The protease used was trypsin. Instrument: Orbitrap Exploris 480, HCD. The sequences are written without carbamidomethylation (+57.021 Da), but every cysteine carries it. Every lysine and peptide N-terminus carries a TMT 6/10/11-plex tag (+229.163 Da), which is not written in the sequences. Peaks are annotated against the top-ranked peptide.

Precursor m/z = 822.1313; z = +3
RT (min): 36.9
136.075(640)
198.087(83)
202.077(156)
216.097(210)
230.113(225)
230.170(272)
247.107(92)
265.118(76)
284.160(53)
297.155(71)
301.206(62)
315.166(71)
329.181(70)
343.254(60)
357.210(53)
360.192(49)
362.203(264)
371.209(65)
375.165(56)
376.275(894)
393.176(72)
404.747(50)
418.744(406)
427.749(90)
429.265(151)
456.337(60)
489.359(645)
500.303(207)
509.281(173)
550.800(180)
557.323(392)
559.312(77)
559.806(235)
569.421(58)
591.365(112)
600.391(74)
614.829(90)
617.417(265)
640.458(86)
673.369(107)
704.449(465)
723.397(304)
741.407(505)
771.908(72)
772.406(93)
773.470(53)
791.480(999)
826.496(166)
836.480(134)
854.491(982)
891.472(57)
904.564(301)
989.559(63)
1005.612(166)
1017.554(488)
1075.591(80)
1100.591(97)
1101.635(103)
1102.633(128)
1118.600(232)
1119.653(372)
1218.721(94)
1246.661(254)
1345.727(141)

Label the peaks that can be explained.
y1 at 376.275; y2 at 489.359; y3 at 617.417; y4 at 704.449; y5 at 791.480; y6 at 904.564; y7 at 1005.612; y8 at 1119.653; y9 at 1218.721; b1 at 301.206; b2 at 429.265; b3 at 500.303; b4 at 557.323; b6 at 741.407; b7 at 854.491; b8 at 1017.554; b9 at 1118.600; b10 at 1246.661; b11 at 1345.727; y3-NH3 at 600.391; y5-H2O at 773.470; y8-H2O at 1101.635; y8-NH3 at 1102.633; b6-H2O at 723.397; b7-H2O at 836.480; b9-H2O at 1100.591; a7 at 826.496; a8 at 989.559; internal-NT-H2O at 198.087; internal-NT at 216.097; internal-TQ at 230.113; internal-YT-H2O at 247.107; internal-YT at 265.118; internal-VNT-H2O at 297.155; internal-VNT at 315.166; internal-TQV at 329.181; internal-YTQ-H2O at 375.165; internal-YTQ at 393.176; immonium Y at 136.075; whole tag at 230.170

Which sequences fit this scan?
AQAGPSLYTQVNTLSSQIK
Est. probability: 0.99

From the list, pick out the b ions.
b1, b2, b3, b4, b6, b7, b8, b9, b10 and b11.

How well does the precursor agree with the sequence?
With a calculated m/z of 822.1319, the error comes to -0.7 ppm.